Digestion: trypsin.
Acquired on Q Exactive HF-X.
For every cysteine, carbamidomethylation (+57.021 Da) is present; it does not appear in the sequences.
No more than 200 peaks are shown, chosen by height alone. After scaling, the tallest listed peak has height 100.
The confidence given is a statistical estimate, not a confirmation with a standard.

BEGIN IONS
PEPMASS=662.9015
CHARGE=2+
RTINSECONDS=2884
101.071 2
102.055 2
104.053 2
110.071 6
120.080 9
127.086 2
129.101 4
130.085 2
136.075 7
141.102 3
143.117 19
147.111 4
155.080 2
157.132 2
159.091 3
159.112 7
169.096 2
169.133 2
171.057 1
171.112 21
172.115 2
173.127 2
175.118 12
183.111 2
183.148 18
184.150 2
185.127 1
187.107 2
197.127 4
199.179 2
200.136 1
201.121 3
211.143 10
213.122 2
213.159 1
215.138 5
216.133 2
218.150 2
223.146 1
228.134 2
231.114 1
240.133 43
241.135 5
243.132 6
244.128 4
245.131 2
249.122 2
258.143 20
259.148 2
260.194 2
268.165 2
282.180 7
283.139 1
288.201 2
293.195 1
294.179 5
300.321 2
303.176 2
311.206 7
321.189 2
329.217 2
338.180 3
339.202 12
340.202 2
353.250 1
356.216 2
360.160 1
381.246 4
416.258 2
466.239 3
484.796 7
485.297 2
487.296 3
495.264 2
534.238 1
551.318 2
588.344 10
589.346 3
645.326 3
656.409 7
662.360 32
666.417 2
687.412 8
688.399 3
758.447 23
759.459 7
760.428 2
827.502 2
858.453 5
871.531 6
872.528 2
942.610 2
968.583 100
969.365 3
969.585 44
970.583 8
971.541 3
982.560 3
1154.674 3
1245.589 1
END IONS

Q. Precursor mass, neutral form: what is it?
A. Multiplying (m/z − 1.00728) by 2 gives a neutral mass of 1323.788 Da.

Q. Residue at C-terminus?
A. Residue: arginine (R).

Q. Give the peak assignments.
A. 175.118 y1; 303.176 y3; 416.258 y4; 487.296 y5; 588.344 y6; 687.412 y7; 758.447 y8; 871.531 y9; 968.583 y10; 484.796 y10(2+); 1154.674 y12; 171.112 b2; 258.143 b3; 240.133 b3-18; 339.202 b4-18; 143.117 a2; 157.132 int. IA-28; 159.112 int. SV-28; 169.096 int. SV-18; 169.133 int. VP-28; 173.127 int. IS-28; 183.111 int. IS-18; 183.148 int. PI-28; 185.127 int. IA; 187.107 int. SV; 197.127 int. VP; 201.121 int. IS; 211.143 int. PI; 282.180 int. PIA; 381.246 int. VPIA; 172.115 b2 M+1; 184.150 int. PI-28 M+1; 241.135 b3-18 M+1; 259.148 b3 M+1; 340.202 b4-18 M+1; 485.297 y10(2+) M+1; 589.346 y6 M+1; 872.528 y9 M+1; 969.585 y10 M+1; 970.583 y10 M+2

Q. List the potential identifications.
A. GISVPIAVTALGAR (99%)

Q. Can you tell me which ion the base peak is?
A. The identity of the m/z 968.583 peak is y10: the last 10 residues (PIAVTALGAR), charge 1+.

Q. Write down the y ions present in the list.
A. y1, y3, y4, y5, y6, y7, y8, y9, y10 and y12.

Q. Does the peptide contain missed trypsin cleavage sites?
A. Count: 0.

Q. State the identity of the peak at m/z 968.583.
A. You are looking at y10 at m/z 968.583, which corresponds to the last 10 residues (PIAVTALGAR), charge 1+.